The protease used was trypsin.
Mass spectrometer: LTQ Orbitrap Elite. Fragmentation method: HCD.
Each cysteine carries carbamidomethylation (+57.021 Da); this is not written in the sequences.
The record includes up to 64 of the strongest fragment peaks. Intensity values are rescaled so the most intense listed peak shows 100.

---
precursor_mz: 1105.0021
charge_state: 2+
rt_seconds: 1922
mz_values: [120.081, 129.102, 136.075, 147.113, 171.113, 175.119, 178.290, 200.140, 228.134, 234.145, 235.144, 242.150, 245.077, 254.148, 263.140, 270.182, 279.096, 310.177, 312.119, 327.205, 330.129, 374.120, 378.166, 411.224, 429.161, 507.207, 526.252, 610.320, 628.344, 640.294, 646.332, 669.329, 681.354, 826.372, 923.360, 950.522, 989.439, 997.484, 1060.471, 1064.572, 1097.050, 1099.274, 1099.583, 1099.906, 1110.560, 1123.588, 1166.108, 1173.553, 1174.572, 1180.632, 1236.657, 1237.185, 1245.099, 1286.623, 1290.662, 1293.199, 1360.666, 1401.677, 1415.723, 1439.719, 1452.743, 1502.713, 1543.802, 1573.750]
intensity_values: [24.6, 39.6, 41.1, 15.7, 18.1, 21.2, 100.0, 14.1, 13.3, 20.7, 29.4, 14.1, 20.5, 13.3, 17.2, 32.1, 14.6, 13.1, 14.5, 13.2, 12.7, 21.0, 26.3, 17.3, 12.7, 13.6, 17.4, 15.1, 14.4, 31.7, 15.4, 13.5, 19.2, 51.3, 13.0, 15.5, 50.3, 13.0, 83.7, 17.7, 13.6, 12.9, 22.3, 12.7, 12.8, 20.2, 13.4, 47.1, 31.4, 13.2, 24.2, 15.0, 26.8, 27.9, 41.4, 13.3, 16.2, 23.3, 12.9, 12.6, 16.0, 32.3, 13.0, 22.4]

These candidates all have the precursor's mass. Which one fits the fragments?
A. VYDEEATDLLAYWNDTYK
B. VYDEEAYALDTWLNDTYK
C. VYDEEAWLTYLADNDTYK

Selected: A, VYDEEATDLLAYWNDTYK. Counting the matched b and y ions gives 17 for A, 10 for B and 11 for C.

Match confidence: 0.99
Matched peaks: y8+ at 1060.471; y6+ at 826.372; y7+ at 989.439; y9+ at 1173.553; immonium Y at 136.075; y1-H2O+ at 129.102; y12+ at 1502.713; y5+ at 640.294; a2+ at 235.144; y10+ at 1286.623; b3+ at 378.166; y11+ at 1401.677; y13+ at 1573.750; int. DEE at 374.120; y4+ at 526.252; y3+ at 411.224; b2+ at 263.140; y1+ at 147.113; int. EEA-H2O at 312.119; b4+ at 507.207; y2+ at 310.177; b8+ at 923.360; int. EEA at 330.129